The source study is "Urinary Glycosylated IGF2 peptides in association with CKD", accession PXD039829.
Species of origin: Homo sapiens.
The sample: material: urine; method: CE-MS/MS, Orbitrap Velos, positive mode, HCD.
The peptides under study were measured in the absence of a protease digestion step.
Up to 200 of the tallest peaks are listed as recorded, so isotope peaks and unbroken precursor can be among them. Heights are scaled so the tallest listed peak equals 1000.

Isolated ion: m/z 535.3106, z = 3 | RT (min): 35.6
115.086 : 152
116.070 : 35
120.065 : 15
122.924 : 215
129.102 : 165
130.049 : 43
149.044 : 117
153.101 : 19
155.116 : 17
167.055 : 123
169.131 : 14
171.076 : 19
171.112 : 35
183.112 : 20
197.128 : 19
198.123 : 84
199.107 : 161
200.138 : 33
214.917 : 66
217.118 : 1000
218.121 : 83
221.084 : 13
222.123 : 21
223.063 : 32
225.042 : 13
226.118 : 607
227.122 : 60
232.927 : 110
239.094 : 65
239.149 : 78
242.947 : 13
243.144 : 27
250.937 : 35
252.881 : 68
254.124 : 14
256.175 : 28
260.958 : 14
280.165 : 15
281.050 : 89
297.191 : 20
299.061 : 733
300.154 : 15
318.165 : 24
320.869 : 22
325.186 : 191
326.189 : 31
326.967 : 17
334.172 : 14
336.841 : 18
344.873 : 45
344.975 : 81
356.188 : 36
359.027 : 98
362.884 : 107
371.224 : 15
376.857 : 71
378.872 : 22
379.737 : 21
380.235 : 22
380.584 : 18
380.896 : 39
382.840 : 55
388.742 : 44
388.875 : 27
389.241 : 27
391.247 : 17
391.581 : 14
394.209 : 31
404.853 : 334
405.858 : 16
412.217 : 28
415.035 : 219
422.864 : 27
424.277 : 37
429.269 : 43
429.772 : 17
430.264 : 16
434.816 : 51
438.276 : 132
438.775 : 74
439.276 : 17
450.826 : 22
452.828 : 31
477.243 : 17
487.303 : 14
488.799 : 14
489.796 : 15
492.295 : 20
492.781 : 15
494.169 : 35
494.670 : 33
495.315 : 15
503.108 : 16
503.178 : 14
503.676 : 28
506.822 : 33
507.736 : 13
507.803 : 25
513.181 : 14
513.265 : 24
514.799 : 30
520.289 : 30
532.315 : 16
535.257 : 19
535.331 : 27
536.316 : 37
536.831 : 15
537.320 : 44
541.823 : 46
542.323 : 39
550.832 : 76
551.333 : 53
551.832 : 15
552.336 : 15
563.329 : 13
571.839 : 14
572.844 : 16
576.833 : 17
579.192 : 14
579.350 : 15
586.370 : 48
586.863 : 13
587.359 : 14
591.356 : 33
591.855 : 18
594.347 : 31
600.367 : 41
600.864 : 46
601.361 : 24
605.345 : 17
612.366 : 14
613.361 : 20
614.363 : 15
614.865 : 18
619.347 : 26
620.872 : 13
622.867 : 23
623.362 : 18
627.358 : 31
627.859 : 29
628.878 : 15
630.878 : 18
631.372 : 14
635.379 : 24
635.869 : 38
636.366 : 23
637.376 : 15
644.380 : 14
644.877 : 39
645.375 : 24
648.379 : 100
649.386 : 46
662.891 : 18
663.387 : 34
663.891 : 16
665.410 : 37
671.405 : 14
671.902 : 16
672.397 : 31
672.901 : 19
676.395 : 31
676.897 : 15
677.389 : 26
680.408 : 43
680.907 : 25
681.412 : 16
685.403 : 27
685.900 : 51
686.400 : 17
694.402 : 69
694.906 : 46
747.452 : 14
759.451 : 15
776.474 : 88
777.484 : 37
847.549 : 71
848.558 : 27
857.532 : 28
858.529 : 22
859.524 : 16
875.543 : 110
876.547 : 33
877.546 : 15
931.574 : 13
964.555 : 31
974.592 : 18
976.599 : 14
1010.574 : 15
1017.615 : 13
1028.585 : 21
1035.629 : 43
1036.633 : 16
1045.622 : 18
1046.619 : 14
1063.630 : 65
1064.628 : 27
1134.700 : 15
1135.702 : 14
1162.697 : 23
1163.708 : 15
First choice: VRYTKKVPQVSTPT
Estimated confidence: near certain
PTMs: none; Elemental formula: C72H122N20O21; Precursor error: +0.4 ppm; Intensity explained: 34%; Protein match: Albumin (ALB, P02768); Residues: 433-446; Organism: Homo sapiens; Order taken from the database: V1-R2, Y3-T4, P8-Q9
Fragment ions:
120.07,y1+
199.11,y2-H2O+
217.12,y2+
218.12,y2+ isotope
239.15,b2-NH3+
256.18,b2+
300.15,y3-H2O+
318.17,y3+
325.19,internal-VPQ
326.19,internal-VPQ isotope
379.74,b6-H2O++
388.74,b6++
389.24,b6++ isotope
391.25,a3+
412.22,internal-PQVS
429.27,b7-H2O++
429.77,b7-H2O++ isotope
438.28,b7++
438.78,b7++ isotope
439.28,b7++ 2nd isotope
492.30,a4+
513.27,internal-PQVST
520.29,b4+
541.82,b9-H2O++
542.32,b9-H2O++ isotope
550.83,b9++
551.33,b9++ isotope
551.83,b9++ 2nd isotope
552.34,b9++ 3rd isotope
591.36,b10-H2O++
591.86,b10-H2O++ isotope
600.37,b10++
600.86,b10++ isotope
601.36,b10++ 2nd isotope
648.38,b5+
649.39,b5+ isotope
685.40,b12-H2O++
685.90,b12-NH3++
686.40,b12-NH3++ isotope
694.40,b12++
694.91,b12++ isotope
759.45,b6-NH3+
776.47,b6+
777.48,b6+ isotope
847.55,a7+
848.56,a7+ isotope
857.53,b7-H2O+
858.53,b7-H2O+ isotope
875.54,b7+
876.55,b7+ isotope
877.55,b7+ 2nd isotope